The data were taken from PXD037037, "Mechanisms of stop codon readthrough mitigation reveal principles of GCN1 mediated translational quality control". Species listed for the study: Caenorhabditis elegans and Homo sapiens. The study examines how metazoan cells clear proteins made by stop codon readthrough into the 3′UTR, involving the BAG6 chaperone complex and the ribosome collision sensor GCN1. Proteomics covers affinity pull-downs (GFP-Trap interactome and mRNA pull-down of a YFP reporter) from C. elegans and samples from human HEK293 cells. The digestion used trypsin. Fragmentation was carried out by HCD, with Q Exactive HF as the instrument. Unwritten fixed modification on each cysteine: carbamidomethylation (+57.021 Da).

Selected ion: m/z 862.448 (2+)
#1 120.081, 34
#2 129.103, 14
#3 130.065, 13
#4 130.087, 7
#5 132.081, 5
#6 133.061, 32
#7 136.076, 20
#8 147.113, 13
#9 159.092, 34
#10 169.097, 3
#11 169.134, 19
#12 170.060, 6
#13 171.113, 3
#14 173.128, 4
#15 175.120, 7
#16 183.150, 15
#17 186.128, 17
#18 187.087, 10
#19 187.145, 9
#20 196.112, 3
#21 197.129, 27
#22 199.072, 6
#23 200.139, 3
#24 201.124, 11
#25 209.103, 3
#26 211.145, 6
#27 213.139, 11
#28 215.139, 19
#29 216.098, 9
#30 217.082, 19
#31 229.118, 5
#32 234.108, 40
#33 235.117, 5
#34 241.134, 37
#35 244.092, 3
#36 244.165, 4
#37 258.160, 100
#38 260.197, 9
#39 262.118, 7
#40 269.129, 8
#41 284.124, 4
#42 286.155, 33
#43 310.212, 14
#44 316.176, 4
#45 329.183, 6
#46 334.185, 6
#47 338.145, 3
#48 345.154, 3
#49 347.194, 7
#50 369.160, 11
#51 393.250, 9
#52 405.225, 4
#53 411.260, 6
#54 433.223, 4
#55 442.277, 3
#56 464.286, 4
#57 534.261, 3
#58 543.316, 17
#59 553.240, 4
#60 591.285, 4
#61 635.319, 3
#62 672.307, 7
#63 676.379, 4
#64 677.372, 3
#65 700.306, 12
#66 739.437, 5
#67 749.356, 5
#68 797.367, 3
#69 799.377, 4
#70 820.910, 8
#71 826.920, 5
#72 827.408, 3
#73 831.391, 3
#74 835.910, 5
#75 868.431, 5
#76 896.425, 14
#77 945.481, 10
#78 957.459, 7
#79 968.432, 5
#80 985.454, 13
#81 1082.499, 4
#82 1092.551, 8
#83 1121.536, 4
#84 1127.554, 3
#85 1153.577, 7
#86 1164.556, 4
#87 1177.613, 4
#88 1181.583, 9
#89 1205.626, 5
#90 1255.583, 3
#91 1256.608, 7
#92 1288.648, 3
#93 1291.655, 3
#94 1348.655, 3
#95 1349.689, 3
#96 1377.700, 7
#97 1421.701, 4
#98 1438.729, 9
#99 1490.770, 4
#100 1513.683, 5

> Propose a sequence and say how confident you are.
WVFNTEAHPVPVLTN
Confidence: almost certain
Lower-ranked matches: n/a

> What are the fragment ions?
258.16,a_2
234.11,y_2
120.08,imm F
159.09,imm W
286.16,b_2
133.06,y_1
197.13,internal PV
217.08,y_2-NH3
215.14,internal LT
169.13,internal PV-CO
543.32,y_5
310.21,internal PVL
985.45,b_8
187.15,internal LT-CO
1181.58,b_10
216.10,y_2-H2O
393.25,internal PVPV
1438.73,y_13
347.19,y_3
957.46,a_8
1377.70,b_12
1153.58,a_10
262.12,internal FN
411.26,internal PVLT
334.19,internal HPV
329.18,y_3-H2O
739.44,y_7
968.43,b_8-NH3
235.12,internal HP
1421.70,y_13-NH3
405.23,a_3
1490.77,b_13
1082.50,b_9
1177.61,y_11
433.22,b_3
1164.56,b_10-NH3
591.29,b_10++
209.10,internal AH
1291.66,y_12
338.15,internal EAH

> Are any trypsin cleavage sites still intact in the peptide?
Zero missed sites.